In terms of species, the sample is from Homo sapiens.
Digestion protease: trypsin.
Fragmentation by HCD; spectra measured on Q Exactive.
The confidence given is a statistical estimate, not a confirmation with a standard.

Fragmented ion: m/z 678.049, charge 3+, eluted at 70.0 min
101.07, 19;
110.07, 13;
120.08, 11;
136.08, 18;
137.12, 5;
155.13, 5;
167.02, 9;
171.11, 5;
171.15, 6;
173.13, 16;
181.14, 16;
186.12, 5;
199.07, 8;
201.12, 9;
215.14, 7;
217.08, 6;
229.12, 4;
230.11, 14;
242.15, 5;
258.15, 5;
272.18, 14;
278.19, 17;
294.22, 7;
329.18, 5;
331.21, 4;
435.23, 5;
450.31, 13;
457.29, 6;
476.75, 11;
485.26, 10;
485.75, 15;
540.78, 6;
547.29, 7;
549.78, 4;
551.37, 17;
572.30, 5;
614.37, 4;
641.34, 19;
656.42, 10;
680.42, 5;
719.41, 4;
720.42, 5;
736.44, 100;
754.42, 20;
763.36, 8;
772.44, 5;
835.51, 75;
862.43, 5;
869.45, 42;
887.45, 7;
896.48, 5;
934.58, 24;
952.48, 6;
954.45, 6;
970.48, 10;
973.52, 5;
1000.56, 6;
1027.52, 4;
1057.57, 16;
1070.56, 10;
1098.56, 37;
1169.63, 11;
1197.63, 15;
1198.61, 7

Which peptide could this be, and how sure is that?
VR[Label:13C(6)]DTYLDTQVVGQTGVIR[Label:13C(6)]
ID confidence: very high, 99%

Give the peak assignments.
m/z 736.44: y7
m/z 835.51: y8
m/z 869.45: b7
m/z 1098.56: b9
m/z 934.58: y9
m/z 754.42: b6
m/z 641.34: b5
m/z 101.07: imm. Q
m/z 136.08: imm. Y
m/z 551.37: y5
m/z 181.14: y1
m/z 1197.63: b10
m/z 485.75: b8^2
m/z 230.11: internal-TQ
m/z 450.31: y4
m/z 476.75: b8-H2O^2
m/z 1169.63: a10
m/z 1070.56: a9
m/z 201.12: internal-LD-CO
m/z 199.07: internal-DT-H2O
m/z 294.22: y2
m/z 217.08: internal-DT
m/z 540.78: b9-H2O^2
m/z 952.48: b8-H2O
m/z 329.18: internal-TQV
m/z 435.23: b7^2
m/z 258.15: internal-TGV
m/z 549.78: b9^2
m/z 229.12: internal-LD
m/z 331.21: y6-H2O^2
m/z 719.41: y7-NH3

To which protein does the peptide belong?
Transcription elongation factor SPT5 (SUPT5H, O00267), residues 988 to 1005.

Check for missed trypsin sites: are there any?
Zero.